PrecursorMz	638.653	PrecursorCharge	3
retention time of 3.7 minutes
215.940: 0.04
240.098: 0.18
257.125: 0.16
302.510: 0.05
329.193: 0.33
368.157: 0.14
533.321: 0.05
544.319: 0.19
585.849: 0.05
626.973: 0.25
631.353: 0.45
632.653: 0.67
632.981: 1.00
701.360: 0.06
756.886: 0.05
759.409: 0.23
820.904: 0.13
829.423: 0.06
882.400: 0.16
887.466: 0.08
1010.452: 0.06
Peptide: QQQQKEEQQQSSKPGR (prob. 90%)
Modified residues: none
Elemental formula: C76H128N28O30
Theoretical neutral mass: 1912.9351 Da
Intensity explained: 89%
Backbone bonds with an ion: 7 of 15
Residues whose order the peaks leave open: K5-Q8, S12-K13, P14-R16
Matched peaks: 240.098: b(2)-NH3; 257.125: b(2); 329.193: y(3); 368.157: b(3)-NH3; 544.319: y(5); 631.353: y(6); 632.653: precursor-H2O+++; 632.981: precursor-NH3+++; 701.360: y(12)++; 759.409: y(7); 820.904: y(14)-NH3++; 829.423: y(14)++; 882.400: b(7)-NH3; 887.466: y(8); 1010.452: b(8)-NH3

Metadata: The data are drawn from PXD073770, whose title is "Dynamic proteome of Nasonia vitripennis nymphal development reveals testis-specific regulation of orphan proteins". The origin of the sample is Nasonia vitripennis. For digestion, trypsin was used. Acquisition was done on Q Exactive HF.